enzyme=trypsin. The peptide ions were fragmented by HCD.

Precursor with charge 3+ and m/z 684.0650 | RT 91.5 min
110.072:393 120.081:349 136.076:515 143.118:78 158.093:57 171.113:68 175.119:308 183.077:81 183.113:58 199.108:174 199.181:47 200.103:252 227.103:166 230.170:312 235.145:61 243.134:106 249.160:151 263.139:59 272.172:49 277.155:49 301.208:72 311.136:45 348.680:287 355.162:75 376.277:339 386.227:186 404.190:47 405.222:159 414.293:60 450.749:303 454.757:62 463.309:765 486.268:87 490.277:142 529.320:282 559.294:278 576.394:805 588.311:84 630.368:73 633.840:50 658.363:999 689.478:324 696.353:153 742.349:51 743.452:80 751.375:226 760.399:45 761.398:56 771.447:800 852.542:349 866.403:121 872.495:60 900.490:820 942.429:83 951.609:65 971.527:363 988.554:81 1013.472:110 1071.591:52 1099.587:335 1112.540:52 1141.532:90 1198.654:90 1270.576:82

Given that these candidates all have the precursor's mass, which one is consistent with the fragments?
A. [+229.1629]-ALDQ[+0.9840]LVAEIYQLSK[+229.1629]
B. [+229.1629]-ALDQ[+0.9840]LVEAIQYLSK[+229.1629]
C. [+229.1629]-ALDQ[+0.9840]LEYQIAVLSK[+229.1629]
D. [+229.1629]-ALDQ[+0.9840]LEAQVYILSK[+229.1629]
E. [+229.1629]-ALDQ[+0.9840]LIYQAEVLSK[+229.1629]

Pick D, [+229.1629]-ALDQ[+0.9840]LEAQVYILSK[+229.1629]. The b and y ion matches total 8 for A, 8 for B, 9 for C, 15 for D and 8 for E.

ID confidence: near certain, 99%
Annotation: [(136.076, "Imm-Y"), (200.103, "AQ internal"), (230.170, "whole tag"), (235.145, "VY-CO internal"), (243.134, "Q[+0.9840]L internal"), (249.160, "YI-CO internal"), (263.139, "VY internal"), (277.155, "YI internal"), (301.208, "b1"), (376.277, "y1"), (414.293, "b2"), (463.309, "y2"), (529.320, "b3"), (576.394, "y3"), (630.368, "a4"), (658.363, "b4"), (689.478, "y4"), (743.452, "a5"), (771.447, "b5"), (852.542, "y5"), (872.495, "a6"), (900.490, "b6"), (951.609, "y6"), (971.527, "b7"), (1071.591, "a8"), (1099.587, "b8"), (1198.654, "b9")]